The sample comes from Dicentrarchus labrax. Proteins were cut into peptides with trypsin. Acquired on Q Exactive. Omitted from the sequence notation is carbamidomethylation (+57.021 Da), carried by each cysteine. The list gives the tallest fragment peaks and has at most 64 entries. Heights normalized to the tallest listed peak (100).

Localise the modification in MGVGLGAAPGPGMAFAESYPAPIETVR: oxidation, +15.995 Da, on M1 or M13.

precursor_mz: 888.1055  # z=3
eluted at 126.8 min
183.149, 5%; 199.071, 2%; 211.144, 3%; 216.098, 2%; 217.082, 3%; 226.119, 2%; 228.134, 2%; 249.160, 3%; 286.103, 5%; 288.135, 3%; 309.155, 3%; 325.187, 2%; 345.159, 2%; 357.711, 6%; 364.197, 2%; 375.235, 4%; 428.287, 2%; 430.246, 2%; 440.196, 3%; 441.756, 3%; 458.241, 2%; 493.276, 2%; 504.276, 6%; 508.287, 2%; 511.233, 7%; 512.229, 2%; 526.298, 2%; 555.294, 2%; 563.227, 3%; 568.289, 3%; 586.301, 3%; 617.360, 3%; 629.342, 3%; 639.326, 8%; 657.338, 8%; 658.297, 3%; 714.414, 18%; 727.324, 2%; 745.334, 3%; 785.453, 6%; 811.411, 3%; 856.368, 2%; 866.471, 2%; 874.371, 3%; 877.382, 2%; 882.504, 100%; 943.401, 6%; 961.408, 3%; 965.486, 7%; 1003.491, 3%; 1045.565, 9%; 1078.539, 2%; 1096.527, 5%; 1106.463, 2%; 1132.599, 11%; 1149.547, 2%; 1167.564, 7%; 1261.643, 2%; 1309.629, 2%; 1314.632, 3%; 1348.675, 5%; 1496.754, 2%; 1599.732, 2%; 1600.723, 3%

The modification is on M13: MGVGLGAAPGPGM[+15.9949]AFAESYPAPIETVR. Ion(s) b8 at 657.338, b12 at 965.486 and y19 2+ at 1003.491: match for M13, no match for M1.

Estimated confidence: very high
Peak assignments: internal-PI-CO at 183.149; internal-ES-H2O at 199.071; internal-PI at 211.144; internal-ES at 217.082; internal-APG at 226.119; internal-GLG at 228.134; b3 at 288.135; internal-PGPG at 309.155; b4 at 345.159; y6 2+ at 357.711; y3 at 375.235; a5 at 430.246; y8 2+ at 441.756; b5 at 458.241; y4 at 504.276; b7-H2O at 568.289; b7 at 586.301; y5 at 617.360; a8 at 629.342; b8-H2O at 639.326; b8 at 657.338; y6 at 714.414; y7 at 785.453; b10 at 811.411; y8 at 882.504; b12 at 965.486; y19 2+ at 1003.491; y9 at 1045.565; y10 at 1132.599; y11 at 1261.643; b18-H2O at 1599.732; b18-H2O isotope at 1600.723